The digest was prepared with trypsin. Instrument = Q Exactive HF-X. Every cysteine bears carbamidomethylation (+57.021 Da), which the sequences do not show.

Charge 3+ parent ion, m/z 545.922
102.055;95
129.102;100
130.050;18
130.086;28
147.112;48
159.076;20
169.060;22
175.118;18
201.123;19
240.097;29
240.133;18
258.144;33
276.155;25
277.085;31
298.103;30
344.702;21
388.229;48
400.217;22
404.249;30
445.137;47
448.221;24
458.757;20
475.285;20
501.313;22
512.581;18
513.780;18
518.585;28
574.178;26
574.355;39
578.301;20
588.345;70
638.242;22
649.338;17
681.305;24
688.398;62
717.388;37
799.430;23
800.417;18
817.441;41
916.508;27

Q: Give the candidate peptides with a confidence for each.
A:
#1 EGEM(ox)EQVENGLKEK [confident, 99%]

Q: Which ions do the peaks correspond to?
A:
mz,ion
102.055,a1
129.102,y1-H2O
130.086,y1-NH3
147.112,y1
159.076,a2
169.060,b2-H2O
258.144,y2-H2O
276.155,y2
277.085,EM(ox) internal
298.103,b3-H2O
344.702,y6(2+)
400.217,y7-H2O(2+)
404.249,y3
445.137,b4-H2O
458.757,y8(2+)
513.780,y9-H2O(2+)
574.178,b5-H2O
574.355,y5
578.301,y10-H2O(2+)
688.398,y6
799.430,y7-H2O
800.417,y7-NH3
817.441,y7
916.508,y8